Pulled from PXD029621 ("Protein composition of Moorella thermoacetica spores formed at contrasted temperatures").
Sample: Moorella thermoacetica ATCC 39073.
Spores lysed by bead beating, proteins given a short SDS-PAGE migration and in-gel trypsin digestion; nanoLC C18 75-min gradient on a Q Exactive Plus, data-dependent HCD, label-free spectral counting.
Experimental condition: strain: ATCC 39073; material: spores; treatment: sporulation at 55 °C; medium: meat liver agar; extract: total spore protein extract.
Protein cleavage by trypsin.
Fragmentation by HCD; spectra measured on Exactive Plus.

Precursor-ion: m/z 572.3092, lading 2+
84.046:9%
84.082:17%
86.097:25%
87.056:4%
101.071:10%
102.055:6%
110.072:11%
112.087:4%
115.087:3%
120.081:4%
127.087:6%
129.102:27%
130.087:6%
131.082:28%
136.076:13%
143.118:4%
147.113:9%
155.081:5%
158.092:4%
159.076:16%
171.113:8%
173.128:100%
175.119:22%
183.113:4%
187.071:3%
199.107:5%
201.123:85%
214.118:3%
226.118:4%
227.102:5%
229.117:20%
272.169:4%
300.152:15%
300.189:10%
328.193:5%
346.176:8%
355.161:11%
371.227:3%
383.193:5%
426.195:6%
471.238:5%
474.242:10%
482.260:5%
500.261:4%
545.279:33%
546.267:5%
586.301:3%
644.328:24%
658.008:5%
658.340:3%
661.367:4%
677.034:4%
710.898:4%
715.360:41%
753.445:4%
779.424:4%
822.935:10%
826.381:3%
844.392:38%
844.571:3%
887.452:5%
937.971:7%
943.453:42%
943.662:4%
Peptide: TVVEAVAQGNR (prob. 0.99)
Mods: none | Monoisotopic mass: 1142.6044 Da | Precursor mass error: -0.5 ppm | Intensity explained: 37% | Cleavages seen: 5 of 10 | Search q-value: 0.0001 | Measured neutral mass: 1142.604 Da | Residues the ladder does not order: T1-V2, E4-V6, Q8-N10
Fragment annotation: 87.056: immonium N; 101.071: immonium Q; 102.055: immonium E; 112.087: immonium R-NH3; 158.092: y1-NH3; 173.128: a2; 175.119: y1; 183.113: b2-H2O; 201.123: b2; 300.189: b3; 474.242: y4; 482.260: b5-H2O; 545.279: y5